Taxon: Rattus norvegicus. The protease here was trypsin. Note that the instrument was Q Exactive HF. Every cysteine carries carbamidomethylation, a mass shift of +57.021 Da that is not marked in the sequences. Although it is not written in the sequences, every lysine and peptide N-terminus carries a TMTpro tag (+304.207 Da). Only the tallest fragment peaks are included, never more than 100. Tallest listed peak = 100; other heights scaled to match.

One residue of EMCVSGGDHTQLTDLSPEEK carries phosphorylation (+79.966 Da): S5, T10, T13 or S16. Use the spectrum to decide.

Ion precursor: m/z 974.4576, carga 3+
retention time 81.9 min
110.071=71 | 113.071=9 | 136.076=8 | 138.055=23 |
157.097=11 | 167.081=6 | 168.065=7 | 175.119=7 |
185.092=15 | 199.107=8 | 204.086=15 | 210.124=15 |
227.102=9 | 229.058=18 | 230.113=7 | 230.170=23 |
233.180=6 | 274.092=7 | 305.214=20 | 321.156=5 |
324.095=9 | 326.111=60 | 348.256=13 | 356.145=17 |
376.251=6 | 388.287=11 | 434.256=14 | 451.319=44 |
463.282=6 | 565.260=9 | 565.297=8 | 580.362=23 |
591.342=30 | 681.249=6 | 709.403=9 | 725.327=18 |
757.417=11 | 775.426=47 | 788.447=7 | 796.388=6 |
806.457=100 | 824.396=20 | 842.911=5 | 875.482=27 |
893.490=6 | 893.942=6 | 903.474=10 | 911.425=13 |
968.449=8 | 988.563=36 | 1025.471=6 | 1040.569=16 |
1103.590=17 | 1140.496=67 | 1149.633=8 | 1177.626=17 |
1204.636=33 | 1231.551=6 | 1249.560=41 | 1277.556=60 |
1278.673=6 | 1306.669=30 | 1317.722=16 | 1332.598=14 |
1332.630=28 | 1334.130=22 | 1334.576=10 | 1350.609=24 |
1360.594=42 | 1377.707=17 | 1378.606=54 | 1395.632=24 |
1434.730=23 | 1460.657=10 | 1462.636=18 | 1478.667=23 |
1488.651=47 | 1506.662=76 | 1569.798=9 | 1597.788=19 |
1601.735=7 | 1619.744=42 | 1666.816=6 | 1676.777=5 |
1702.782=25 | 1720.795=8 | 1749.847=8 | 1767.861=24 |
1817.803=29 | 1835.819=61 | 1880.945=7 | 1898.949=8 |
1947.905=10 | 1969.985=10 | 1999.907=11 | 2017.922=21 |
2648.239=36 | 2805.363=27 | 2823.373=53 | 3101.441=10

The modification resides on S16; written in full, EMCVSGGDHTQLTDLS[Phospho]PEEK. b(13) at 1720.795 and b(14) at 1835.819 can be matched with the modification on S16, but not with it on T13. Supporting ion data: b(10) at 1378.606, b(11) at 1506.662 and b(14) at 1835.819. Fit: S16, not T10. ion(s): b(8) at 1140.496, b(11) at 1506.662 and b(14) at 1835.819 | fits: S16 | does not fit: S5.

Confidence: very high
Peak annotations: {"110.071": "Imm-H", "199.107": "int(PE-CO)", "227.102": "int(PE)", "230.113": "int(TQ)", "305.214": "tag ion", "356.145": "int(PEE)", "434.256": "b(1)", "451.319": "y(1)", "565.297": "b(2)", "580.362": "y(2)", "709.403": "y(3)", "725.327": "b(3)", "788.447": "y(4)-H2O", "806.457": "y(4)", "824.396": "b(4)", "875.482": "y(5)-H3PO4", "911.425": "b(5)", "968.449": "b(6)", "988.563": "y(6)-H3PO4", "1025.471": "b(7)", "1103.590": "y(7)-H3PO4", "1140.496": "b(8)", "1204.636": "y(8)-H3PO4", "1249.560": "a(9)", "1277.556": "b(9)", "1317.722": "y(9)-H3PO4", "1350.609": "a(10)", "1360.594": "b(10)-H2O", "1378.606": "b(10)", "1478.667": "a(11)", "1488.651": "b(11)-H2O", "1506.662": "b(11)", "1601.735": "b(12)-H2O", "1619.744": "b(12)", "1702.782": "b(13)-H2O", "1720.795": "b(13)", "1817.803": "b(14)-H2O", "1835.819": "b(14)", "2017.922": "b(16)-H3PO4"}